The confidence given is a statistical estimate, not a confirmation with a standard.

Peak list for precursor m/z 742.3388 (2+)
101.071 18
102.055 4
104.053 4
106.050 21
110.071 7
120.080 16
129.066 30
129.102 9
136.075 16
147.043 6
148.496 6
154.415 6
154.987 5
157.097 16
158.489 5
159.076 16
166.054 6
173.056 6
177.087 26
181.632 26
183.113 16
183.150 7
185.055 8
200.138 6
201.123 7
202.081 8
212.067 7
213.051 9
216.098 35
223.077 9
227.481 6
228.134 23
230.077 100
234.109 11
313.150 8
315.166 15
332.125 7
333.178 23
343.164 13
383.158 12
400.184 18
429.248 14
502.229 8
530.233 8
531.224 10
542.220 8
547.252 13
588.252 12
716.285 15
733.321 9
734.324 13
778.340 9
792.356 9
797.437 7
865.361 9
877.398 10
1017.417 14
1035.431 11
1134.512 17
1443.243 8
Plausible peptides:
1. DNLGFGEMSTVVGAS | very high, 99%
PTMs: none
Chemical formula: C62H98N16O24S
Share of listed intensity explained: 63%
Measured neutral mass: 1482.663 Da
Termini: one end was not made by the enzyme
Order not fixed by the main ion series: D1-N2, G6-E7, M8-V11
Fragment matches: y1+ at 106.05 | y2+ at 177.09 | y3+ at 234.11 | y4+ at 333.18 | b2+ at 230.08 | b3+ at 343.16 | b4+ at 400.18 | b5+ at 547.25 | b7+ at 733.32 | y2-H2O+ at 159.08 | y3-H2O+ at 216.10 | b2-H2O+ at 212.07 | b2-NH3+ at 213.05 | b4-NH3+ at 383.16 | b5-NH3+ at 530.23 | b7-NH3+ at 716.29 | a2+ at 202.08 | a3+ at 315.17 | int(GA-CO) at 101.07 | int(GA) at 129.07 | int(VG-CO) at 129.10 | int(VG) at 157.10 | int(TV-H2O) at 183.11 | int(TV) at 201.12 | int(NL) at 228.13 | imm. E at 102.06 | imm. M at 104.05 | imm. F at 120.08

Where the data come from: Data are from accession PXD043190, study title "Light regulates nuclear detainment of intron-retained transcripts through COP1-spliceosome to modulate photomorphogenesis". The biological material was derived from Arabidopsis thaliana. Digestion of the proteins employed trypsin. MS2 spectra: HCD, acquired on Orbitrap Fusion.